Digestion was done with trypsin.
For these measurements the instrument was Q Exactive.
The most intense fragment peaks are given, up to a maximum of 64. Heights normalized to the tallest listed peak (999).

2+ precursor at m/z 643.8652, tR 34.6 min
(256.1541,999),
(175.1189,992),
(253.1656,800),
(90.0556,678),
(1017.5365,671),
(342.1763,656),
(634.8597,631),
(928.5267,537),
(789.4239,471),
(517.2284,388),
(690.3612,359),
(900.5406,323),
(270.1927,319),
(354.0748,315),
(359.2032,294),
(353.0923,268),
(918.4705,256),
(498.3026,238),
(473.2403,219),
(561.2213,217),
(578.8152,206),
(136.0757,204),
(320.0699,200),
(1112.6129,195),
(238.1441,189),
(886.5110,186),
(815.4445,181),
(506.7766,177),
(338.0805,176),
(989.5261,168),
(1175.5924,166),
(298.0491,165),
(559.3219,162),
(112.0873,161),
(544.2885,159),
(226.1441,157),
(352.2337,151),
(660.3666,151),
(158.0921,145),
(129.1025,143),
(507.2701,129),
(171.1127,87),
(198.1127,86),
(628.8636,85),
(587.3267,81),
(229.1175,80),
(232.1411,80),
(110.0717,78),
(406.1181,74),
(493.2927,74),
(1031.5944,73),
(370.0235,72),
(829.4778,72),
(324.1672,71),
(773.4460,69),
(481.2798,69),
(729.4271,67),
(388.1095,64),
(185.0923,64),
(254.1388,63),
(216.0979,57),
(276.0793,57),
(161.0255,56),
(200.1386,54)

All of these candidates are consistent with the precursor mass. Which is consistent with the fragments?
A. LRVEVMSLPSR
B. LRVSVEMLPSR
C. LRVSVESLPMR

Choose A, LRVEVMSLPSR. b and y ion matches: 13 for A, 9 for B and 6 for C.

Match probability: 0.98
Interpreted peaks: 112.09 -> R-17 immonium; 158.09 -> y1-17; 175.12 -> y1; 185.09 -> internal PS; 229.12 -> internal VE; 253.17 -> b2-17; 270.19 -> b2; 342.18 -> y3-17; 352.23 -> b3-17; 359.20 -> y3; 481.28 -> b4-17; 498.30 -> b4; 559.32 -> y5; 578.82 -> y10-17^2; 587.33 -> y10^2; 634.86 -> parent-18^2; 690.36 -> y6; 789.42 -> y7; 815.44 -> b7; 918.47 -> y8; 928.53 -> b8; 1017.54 -> y9; 1112.61 -> b10